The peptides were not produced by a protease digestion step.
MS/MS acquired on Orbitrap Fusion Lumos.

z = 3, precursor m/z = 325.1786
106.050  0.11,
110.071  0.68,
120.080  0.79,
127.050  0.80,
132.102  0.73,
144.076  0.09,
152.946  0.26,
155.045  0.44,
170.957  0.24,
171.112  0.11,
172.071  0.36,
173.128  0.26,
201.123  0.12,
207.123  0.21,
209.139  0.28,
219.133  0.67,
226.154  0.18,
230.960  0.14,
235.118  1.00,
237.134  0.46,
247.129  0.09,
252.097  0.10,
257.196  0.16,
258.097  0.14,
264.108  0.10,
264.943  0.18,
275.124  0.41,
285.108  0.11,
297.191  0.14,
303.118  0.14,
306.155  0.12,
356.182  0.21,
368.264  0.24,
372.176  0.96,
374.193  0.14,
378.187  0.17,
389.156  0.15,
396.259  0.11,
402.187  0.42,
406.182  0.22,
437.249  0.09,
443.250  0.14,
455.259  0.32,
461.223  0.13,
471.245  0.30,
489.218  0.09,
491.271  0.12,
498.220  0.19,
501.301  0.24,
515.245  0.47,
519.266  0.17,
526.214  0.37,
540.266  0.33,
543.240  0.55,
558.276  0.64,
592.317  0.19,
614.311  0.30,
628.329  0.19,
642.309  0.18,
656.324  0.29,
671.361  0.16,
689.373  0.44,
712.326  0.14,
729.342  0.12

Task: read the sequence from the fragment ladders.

The precursor ion (m/z 325.1786, charge 3+) has a neutral mass of 972.514 Da.

y ladder (C-terminus first), start = water + proton (19.018):
y1 132.102: +113.084 = L/I
y2 219.133: +87.031 = S
y4 455.259: +236.126 = maybe H + V; order not shown
y5 592.317: +137.058 = H
y6 689.373: +97.056 = P
End of the y ladder to MH+: 284.15 = maybe Q + R; order not shown

b-ion series, N-terminus onward, starting at 1.007 (a proton):
b2 171.112: +170.105 = maybe A + V, or G + L/I; order not shown
b(n) 519.266: +348.154 = a gap of unknown composition
b(n) 656.324: +137.058 = H
Gap from the last b ion to MH+ - H2O: 299.19 = a gap of unknown composition

Given the precursor mass, the b ion at 171.112 and the y ion at 689.373 break bonds that are 114.04 apart: N
Given the precursor mass, the b ion at 656.324 and the y ion at 219.133 break bonds that are 99.07 apart: V

These singly charged ions give only part of the sequence: [170.105]NPHHVSL. Leu and Ile weigh the same, so both are written L.

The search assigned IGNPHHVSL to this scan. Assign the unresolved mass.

The gap of 170.105 is IG, calculated 170.106.
Calculated mass 972.514 Da; observed 972.514 Da.

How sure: near certain, 99%
Annotation: 132.102 [y(1) +L], 219.133 [y(2) +S], 455.259 [y(4) +HV], 592.317 [y(5) +H], 689.373 [y(6) +P], 171.112 [b(2) +IG], 519.266 [b(5) +NPH], 656.324 [b(6) +H], 201.123 [y(2)-H2O], 437.249 [y(4)-H2O], 671.361 [y(6)-H2O], 491.271 [a(5)], 628.329 [a(6)], 372.176 [int PHH], 374.193 [int HHV], 406.182 [int GNPH], 461.223 [int HHVS], 471.245 [int PHHV], 558.276 [int PHHVS], 110.071 [imm(H)]